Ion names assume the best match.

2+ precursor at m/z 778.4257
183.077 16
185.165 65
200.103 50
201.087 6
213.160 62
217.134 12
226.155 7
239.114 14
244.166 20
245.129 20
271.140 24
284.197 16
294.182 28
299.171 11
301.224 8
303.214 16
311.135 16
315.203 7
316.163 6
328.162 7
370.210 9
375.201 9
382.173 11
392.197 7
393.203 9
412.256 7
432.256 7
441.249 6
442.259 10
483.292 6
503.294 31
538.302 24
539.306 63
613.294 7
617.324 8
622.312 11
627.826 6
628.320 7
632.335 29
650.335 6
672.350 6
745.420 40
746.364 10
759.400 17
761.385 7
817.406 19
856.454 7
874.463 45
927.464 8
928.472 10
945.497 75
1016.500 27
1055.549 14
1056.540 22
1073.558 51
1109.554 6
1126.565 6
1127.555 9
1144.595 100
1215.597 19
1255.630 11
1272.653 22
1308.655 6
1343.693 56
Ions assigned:
y2 +RK 303.214
y3 +E 432.256
y4 +A 503.294
y5 +E 632.335
y6 +I 745.420
y7 +E 874.463
y8 +A 945.497
y9 +Q 1073.558
y10 +A 1144.595
y11 +Q 1272.653
y12 +A 1343.693
y12++ 672.350
b2 +IV 213.160
b3 +A 284.197
b4 +Q 412.256
b5 +A 483.292
y7-H2O 856.454
y8-NH3 928.472
y9-H2O 1055.549
y9-NH3 1056.540
y11-NH3 1255.630
y11-H2O++ 627.826
y11-NH3++ 628.320
a2 185.165
internal AE-H2O 183.077
internal AQ 200.103
internal AE 201.087
internal AQA 271.140
internal VAQ 299.171
internal QAQ 328.162
internal VAQA 370.210
Assignment: IVAQAQAEIEAERK
Chance of being right: 0.99
Mods: none | Theoretical neutral mass: 1554.8366 Da | Precursor mass error: +0.2 ppm | Share of listed intensity explained: 65% | Bond coverage: 11 of 13 | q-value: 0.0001 | Measured neutral mass: 1554.837 Da

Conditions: Sample conditions: organism: Escherichia coli prey with Bdellovibrio bacteriovorus predator; strain: B. bacteriovorus HD100 Δbd0875 on E. coli S17-1; material: empty bdelloplasts enriched by Percoll gradient; genotype: predator deletion of bd0875 (MIDAS adhesin). The digesting enzyme was trypsin. Instrument: Q Exactive (fragmentation by HCD).